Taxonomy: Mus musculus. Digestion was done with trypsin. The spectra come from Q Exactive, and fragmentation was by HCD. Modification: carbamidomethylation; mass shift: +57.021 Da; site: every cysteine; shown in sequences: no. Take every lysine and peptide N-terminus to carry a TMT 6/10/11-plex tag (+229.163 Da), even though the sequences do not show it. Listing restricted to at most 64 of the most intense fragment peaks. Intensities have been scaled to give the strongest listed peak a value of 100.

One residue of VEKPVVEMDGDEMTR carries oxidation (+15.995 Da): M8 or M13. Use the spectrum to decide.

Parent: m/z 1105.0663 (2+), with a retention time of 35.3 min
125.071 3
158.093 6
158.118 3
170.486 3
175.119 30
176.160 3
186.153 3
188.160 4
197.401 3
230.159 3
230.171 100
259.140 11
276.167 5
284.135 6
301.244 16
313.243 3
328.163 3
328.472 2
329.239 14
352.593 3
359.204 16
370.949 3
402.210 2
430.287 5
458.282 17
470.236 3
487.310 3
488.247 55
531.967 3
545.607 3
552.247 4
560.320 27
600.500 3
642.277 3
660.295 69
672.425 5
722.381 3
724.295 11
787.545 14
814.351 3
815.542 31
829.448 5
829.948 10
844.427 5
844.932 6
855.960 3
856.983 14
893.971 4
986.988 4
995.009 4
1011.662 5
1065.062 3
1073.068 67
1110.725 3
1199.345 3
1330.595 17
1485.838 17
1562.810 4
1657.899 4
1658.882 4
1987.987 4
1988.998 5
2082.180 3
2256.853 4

The modified residue is M13: VEKPVVEMDGDEM(ox)TR. M13 fits y6 at 724.295, b11++ at 829.448 and b9 at 1485.838; the alternative, M8, fails to.

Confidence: 0.99
Fragment assignments: 175.119 [y1], 276.167 [y2], 552.247 [y4], 724.295 [y6], 329.239 [b1], 458.282 [b2], 815.542 [b3], 1011.662 [b5], 1110.725 [b6], 1485.838 [b9], 1657.899 [b11], 829.448 [b11++], 893.971 [b12++], 158.093 [y1-NH3], 259.140 [y2-NH3], 359.204 [y3-CH4SO], 488.247 [y4-CH4SO], 660.295 [y6-CH4SO], 1330.595 [y12-CH4SO], 301.244 [a1], 430.287 [a2], 787.545 [a3], 1073.068 [prec-CH4SO++], 230.171 [tag ion]